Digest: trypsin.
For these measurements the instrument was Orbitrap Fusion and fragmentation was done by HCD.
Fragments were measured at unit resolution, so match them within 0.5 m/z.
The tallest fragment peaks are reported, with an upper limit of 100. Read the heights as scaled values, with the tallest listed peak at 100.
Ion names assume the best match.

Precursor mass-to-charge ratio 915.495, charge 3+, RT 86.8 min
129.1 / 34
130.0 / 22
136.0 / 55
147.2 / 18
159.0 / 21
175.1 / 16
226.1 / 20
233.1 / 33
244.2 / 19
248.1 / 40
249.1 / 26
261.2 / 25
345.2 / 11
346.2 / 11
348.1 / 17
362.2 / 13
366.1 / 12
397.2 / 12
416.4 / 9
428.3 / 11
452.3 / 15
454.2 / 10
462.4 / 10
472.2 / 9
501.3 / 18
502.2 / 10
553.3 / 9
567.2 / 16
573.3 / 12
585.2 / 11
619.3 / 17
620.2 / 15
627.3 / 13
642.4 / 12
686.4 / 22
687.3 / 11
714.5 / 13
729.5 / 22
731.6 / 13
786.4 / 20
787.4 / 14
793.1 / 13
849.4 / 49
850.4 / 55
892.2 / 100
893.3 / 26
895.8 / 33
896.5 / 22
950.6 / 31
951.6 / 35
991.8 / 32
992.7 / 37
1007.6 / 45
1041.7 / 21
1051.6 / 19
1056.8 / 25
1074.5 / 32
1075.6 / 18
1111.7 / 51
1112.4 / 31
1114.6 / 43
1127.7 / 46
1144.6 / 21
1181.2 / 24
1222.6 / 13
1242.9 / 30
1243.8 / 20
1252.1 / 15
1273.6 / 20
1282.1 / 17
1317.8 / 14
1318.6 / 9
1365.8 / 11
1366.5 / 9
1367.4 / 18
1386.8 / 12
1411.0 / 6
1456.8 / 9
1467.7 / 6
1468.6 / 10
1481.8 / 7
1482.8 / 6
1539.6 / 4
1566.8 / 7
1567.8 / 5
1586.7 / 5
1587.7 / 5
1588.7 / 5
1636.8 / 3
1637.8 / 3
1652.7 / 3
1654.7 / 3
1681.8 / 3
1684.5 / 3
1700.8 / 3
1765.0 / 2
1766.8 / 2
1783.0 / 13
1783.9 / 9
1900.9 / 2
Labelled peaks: y1 at 147.2; y6 at 731.6; y10 at 1144.6; y11 at 1273.6; y12 at 1386.8; y14 at 1586.7; y16 at 1783.0; y16++ at 892.2; y18++ at 991.8; y19++ at 1041.7; y21++ at 1127.7; y23++ at 1242.9; b2 at 261.2; b3 at 362.2; b8 at 849.4; b16++ at 850.4; b18++ at 950.6; b19++ at 1007.6; y1-H2O at 129.1; y6-NH3 at 714.5; y13-H2O at 1467.7; y16-H2O at 1765.0; b16-H2O at 1681.8; a2 at 233.1; y14 isotope at 1587.7; y16 isotope at 1783.9
Call: IFTEDGVSIPVTVIEVEANRVTQ[Deamidated]VK (0.75); or IFTEDGVSIPVTVIEVEAN[Deamidated]RVTQVK (0.20)
Too few site-determining ions to place the modification firmly.